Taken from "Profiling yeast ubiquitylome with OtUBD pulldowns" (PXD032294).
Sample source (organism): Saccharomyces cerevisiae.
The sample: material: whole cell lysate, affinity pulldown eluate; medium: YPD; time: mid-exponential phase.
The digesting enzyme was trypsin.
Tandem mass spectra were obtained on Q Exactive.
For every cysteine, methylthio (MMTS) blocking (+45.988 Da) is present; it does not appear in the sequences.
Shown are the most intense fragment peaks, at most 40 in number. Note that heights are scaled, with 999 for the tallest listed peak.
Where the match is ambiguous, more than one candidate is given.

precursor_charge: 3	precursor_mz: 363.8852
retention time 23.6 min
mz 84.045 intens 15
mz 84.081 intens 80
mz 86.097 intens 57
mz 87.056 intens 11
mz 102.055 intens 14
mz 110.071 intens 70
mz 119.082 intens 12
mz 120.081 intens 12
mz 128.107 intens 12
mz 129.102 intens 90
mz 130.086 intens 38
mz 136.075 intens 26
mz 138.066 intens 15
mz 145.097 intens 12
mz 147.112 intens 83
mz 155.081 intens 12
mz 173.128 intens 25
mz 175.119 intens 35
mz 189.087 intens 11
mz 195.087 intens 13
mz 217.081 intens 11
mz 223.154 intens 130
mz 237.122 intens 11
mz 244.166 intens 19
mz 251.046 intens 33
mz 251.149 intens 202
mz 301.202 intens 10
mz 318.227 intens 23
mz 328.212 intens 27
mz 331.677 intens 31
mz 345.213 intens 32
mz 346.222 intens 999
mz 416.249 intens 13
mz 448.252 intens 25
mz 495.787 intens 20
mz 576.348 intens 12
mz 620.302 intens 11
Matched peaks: y1 +K at 147.11; y4 +PGF at 448.25; y5 +K at 576.35; y9²⁺ at 495.79; y1-H2O at 129.10; y1-NH3 at 130.09; a2 at 173.13; a3 at 244.17; imm(K-NH3) at 84.08; imm(N) at 87.06; imm(F) at 120.08
Matches:
#1 VTANKKPGFK - 90%
Modified residues: none | Formula: C50H84N14O13 | Calculated mass: 1088.6342 Da | Precursor mass error: -0.4 ppm | Backbone bonds with an ion: 4 of 9 | Protein match: Ubiquitin carboxyl-terminal hydrolase 14 (UBP14, P38237) | Taxon: Saccharomyces cerevisiae | Observed mass: 1088.634 Da